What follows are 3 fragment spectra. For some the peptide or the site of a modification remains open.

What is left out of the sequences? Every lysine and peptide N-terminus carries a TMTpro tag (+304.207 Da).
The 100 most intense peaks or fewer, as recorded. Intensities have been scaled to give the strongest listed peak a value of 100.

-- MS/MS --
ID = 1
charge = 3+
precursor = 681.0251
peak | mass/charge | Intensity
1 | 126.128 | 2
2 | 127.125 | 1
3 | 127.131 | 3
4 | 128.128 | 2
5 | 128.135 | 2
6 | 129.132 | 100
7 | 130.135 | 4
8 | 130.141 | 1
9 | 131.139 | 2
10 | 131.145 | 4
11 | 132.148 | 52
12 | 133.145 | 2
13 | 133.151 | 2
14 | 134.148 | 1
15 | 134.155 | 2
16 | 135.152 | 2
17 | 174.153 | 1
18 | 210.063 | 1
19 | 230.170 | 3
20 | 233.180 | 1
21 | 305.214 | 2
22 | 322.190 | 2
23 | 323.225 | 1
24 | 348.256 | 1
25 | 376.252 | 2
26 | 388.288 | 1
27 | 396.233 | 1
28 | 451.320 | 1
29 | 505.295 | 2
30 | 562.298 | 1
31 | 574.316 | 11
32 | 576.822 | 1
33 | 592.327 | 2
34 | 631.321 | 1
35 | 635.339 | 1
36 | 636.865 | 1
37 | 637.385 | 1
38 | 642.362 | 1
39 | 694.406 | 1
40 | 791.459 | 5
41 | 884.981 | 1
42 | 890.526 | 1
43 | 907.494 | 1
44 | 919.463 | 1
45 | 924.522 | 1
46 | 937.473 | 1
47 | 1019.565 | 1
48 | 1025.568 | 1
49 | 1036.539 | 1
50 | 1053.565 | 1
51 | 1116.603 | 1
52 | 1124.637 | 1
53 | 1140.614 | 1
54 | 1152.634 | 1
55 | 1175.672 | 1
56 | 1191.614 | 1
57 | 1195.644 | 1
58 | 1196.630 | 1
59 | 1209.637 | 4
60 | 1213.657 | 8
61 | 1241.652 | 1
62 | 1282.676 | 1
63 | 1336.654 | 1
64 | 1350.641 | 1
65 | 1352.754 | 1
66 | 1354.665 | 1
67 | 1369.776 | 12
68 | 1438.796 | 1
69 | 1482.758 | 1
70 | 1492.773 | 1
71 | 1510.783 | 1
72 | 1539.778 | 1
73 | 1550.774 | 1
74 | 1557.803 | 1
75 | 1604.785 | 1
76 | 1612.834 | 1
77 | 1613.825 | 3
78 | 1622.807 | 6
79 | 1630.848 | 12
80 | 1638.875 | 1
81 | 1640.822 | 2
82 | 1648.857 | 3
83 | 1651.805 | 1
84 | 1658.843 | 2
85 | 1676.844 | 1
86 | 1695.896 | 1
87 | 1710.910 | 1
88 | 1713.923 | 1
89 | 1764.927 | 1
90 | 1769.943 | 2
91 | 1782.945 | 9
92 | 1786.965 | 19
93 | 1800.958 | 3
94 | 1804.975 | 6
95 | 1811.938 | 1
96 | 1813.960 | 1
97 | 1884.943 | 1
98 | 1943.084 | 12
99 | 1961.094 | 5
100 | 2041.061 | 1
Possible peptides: unknown

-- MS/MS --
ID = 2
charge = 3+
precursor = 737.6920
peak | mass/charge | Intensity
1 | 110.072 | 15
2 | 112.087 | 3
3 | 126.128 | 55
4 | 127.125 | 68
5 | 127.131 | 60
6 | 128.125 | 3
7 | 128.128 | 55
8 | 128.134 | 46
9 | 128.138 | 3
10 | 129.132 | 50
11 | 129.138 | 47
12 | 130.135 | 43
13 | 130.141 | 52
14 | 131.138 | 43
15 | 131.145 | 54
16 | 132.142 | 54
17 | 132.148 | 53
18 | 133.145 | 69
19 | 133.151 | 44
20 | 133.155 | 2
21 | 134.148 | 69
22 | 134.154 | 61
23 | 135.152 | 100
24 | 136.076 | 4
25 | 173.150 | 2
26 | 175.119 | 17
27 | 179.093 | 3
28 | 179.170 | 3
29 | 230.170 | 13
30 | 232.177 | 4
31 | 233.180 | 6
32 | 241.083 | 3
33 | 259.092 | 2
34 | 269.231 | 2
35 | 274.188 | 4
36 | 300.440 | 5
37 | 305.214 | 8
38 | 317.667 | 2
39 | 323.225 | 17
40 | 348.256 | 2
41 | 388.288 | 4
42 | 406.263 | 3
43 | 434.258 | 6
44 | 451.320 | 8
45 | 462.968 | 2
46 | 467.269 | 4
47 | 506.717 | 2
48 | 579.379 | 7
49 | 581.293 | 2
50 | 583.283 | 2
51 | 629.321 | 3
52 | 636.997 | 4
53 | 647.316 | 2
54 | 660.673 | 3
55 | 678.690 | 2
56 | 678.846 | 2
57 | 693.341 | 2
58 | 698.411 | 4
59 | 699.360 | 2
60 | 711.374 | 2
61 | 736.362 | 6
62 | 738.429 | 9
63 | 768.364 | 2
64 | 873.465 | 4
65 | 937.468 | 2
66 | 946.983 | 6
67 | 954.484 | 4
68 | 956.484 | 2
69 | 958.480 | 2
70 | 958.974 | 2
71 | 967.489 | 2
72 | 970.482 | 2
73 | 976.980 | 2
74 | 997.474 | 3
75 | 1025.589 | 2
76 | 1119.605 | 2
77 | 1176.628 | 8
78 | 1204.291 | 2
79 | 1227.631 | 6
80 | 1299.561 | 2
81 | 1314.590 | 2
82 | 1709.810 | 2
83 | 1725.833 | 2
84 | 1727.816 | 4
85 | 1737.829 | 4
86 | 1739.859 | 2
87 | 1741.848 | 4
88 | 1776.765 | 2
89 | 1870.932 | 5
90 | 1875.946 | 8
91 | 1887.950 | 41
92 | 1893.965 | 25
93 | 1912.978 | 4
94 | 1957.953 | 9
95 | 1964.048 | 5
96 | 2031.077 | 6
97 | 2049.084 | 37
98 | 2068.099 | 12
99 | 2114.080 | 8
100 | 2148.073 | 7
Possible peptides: unidentified

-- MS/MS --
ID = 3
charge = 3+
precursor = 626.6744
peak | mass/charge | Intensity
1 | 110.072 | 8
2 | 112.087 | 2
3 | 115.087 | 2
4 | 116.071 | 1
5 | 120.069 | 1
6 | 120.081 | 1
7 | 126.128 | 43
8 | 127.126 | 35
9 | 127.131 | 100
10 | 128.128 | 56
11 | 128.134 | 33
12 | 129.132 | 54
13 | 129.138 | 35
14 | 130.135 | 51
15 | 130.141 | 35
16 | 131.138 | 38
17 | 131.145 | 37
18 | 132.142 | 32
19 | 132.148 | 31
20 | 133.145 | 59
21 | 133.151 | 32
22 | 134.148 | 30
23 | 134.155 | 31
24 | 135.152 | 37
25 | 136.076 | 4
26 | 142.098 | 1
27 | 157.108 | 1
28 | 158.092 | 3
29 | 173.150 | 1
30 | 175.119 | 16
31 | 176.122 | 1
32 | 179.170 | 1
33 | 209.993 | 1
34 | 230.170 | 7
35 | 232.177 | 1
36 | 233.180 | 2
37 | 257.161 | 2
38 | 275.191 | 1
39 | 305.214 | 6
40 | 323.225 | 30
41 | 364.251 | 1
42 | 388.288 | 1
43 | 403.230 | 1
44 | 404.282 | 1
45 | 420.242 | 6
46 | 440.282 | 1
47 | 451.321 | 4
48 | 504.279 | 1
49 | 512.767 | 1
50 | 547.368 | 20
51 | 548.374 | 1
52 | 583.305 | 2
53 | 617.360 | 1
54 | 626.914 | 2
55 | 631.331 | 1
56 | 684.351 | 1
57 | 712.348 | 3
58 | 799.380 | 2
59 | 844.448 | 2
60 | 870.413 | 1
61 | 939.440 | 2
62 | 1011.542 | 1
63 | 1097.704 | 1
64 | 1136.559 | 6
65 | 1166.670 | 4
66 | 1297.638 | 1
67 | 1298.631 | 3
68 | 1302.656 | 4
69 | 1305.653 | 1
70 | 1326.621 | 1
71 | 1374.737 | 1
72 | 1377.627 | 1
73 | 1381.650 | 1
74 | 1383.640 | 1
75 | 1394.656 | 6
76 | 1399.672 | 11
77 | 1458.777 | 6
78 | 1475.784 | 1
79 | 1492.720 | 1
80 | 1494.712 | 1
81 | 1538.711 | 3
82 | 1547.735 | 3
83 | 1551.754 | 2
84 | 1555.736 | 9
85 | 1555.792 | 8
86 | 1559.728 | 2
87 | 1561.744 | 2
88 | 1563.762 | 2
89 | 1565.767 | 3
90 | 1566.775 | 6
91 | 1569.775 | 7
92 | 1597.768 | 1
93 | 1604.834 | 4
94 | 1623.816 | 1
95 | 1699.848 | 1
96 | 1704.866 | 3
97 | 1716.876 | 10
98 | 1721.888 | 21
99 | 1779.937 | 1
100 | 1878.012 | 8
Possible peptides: not identified

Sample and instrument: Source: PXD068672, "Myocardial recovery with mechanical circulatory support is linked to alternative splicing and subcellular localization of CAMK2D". Sample organism: Homo sapiens. The study looks for molecular signatures of myocardial recovery after left ventricular assist device (LVAD) support in heart failure. Paired pre- and post-LVAD left ventricular samples from responders and non-responders, plus non-failing control hearts, were profiled by TMTpro quantitative proteomics and phosphoproteomics. SP3 digestion with Lys-C/trypsin, serial TiO2 then Fe-NTA phosphopeptide enrichment, TMTpro labelling, high-pH reversed-phase fractionation into 12 fractions, nanoLC C18 on Q Exactive HF-X, MS2 by HCD. The peptides come from proteins digested with trypsin. What were the spectra measured on? Q Exactive HF-X. Fragments with a clear isotope pattern were recalculated as singly charged ions.